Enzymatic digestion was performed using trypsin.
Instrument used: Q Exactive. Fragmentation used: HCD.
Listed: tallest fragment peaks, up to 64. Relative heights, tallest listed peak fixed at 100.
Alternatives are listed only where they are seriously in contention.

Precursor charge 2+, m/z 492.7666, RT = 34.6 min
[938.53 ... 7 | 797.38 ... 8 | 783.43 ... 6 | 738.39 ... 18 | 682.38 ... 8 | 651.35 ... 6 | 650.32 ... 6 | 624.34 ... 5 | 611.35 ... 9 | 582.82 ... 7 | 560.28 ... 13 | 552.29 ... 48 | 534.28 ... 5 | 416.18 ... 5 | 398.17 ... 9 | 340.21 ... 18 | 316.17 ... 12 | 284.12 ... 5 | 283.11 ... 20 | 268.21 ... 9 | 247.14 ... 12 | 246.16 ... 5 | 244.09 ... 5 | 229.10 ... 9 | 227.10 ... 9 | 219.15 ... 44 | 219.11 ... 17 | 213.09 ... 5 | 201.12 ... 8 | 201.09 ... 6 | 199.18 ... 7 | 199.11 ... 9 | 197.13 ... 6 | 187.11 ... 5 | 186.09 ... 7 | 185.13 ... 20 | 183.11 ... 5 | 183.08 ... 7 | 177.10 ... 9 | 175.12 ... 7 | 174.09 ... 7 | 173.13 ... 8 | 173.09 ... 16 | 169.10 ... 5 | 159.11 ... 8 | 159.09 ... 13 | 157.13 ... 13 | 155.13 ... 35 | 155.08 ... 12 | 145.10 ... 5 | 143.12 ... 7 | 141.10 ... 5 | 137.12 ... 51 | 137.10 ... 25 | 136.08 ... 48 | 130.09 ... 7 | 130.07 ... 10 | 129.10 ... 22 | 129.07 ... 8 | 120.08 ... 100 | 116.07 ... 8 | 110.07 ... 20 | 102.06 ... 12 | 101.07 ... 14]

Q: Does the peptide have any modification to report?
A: Yes, modified as follows: a heavy SILAC label on K9.

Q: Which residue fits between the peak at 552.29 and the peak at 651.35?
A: A gap of 99.06 fits valine (V), residue mass 99.07.

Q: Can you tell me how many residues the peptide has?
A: 9 amino acid residues.

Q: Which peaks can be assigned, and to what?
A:
  120.08 Imm-F
  137.12 y1-H2O
  552.29 y5
  219.15 a2
  155.13 y1
  340.21 y3
  738.39 y7
  219.11 y4-H2O^2+
  101.07 Imm-Q
  316.17 b3-H2O
  247.14 b2
  398.17 int. PDGQ
  651.35 y6
  534.28 y5-H2O

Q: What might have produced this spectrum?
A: {"VFSVPDGQK[Label:13C(6)15N(2)]": 0.99}